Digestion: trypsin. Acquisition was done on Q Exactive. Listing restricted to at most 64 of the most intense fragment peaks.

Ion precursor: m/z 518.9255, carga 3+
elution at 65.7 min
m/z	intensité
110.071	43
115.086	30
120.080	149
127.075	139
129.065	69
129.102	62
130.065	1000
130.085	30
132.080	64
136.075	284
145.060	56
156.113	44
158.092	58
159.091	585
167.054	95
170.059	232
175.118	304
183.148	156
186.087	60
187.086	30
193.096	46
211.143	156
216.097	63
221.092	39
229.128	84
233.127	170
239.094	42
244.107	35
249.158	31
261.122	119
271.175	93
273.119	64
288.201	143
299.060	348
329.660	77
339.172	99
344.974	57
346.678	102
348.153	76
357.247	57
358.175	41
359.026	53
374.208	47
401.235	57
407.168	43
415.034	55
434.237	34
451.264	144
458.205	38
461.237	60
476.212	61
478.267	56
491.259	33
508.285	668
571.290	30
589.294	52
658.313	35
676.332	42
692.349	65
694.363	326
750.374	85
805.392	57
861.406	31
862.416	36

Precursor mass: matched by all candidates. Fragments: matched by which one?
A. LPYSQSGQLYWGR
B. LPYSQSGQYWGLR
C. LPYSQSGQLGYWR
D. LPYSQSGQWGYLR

D = LPYSQSGQWGYLR. A count of matched b and y ions gives 8 for A, 9 for B, 8 for C and 11 for D.

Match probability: 99%
Fragment annotation:
y4: 508.285
immonium W: 159.091
y5: 694.363
y1: 175.118
immonium Y: 136.075
int(PY-CO): 233.127
a2: 183.148
b2: 211.143
y3: 451.264
y2: 288.201
int(PY): 261.122
y5-NH3++: 339.172
y2-NH3: 271.175
int(PYS): 348.153
int(QSG): 273.119
int(SQ): 216.097
int(PYSQ): 476.212
int(GQ): 186.087
b4: 461.237
y1-NH3: 158.092
y6-NH3: 805.392
int(SG): 145.060
b5: 589.294
b3: 374.208
int(GY-CO): 193.096
int(WGY): 407.168
b6: 676.332
int(GY): 221.092
y7-NH3: 862.416
b6-H2O: 658.313
int(WG): 244.107
y3-NH3: 434.237
y4-NH3: 491.259
b8: 861.406
b5-H2O: 571.290